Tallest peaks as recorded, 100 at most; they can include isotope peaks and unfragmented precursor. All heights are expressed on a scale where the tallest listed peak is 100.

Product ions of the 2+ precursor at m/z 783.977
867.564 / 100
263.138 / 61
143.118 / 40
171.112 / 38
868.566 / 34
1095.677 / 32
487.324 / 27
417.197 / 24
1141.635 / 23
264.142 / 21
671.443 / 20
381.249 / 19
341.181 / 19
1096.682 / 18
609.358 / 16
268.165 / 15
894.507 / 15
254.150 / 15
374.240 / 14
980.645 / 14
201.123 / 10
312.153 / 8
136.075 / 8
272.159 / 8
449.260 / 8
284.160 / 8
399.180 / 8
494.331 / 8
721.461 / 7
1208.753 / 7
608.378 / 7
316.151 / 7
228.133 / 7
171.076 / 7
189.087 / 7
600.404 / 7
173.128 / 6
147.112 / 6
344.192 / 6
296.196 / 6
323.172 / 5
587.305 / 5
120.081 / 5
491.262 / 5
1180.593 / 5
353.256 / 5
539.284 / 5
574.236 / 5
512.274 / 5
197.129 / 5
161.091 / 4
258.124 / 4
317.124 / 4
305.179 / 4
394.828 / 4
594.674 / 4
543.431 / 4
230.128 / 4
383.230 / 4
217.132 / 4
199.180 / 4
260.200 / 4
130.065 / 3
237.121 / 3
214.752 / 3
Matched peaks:
y1 +K 147.112
y2 +L 260.200
y3 +N 374.240
y4 +I 487.324
y5 +I 600.404
y6 +A 671.443
y8 +PV 867.564
y9 +L 980.645
y10 +D 1095.677
y11 +L 1208.753
b2 +AV 171.112
b3 +T 272.159
b6 +SLD 587.305
b3-H2O 254.150
b4-H2O 341.181
a2 143.118
int TS-CO 161.091
int TS-H2O 171.076
int VT-CO 173.128
int TS 189.087
int PV 197.129
int VT 201.123
int IN 228.133
int PVA 268.165
int SLD 316.151
int LPVA 381.249
int TSLD 417.197
int PVAII 494.331
int PVAIIN 608.378
y8 iso1 868.566
y10 iso1 1096.682
Candidate peptides:
1. AVTSLDLPVAIINLK | firm
PTMs: none | Monoisotopic mass: 1565.9392 Da | Cleavages seen: 12 of 14 | Protein match: S-adenosyl-L-methionine-dependent tRNA 4-demethylwyosine synthase TYW1 (Tyw1, Q8BJM7) | Protein positions: 92-106 | Precursor neutral mass: 1565.939 Da | Order taken from the database: A1-V2, P8-V9

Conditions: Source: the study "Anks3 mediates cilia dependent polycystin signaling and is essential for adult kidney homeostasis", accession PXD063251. Biological source: Mus musculus. Experimental condition: strain: Pkd1 flox/flox; Pax8rtTA; TetOCre; material: primary kidney cell culture; extract: anti-Anks3 immunoprecipitate, 75 kDa gel band. Proteolytic enzyme: trypsin. Data were collected on Q Exactive Plus.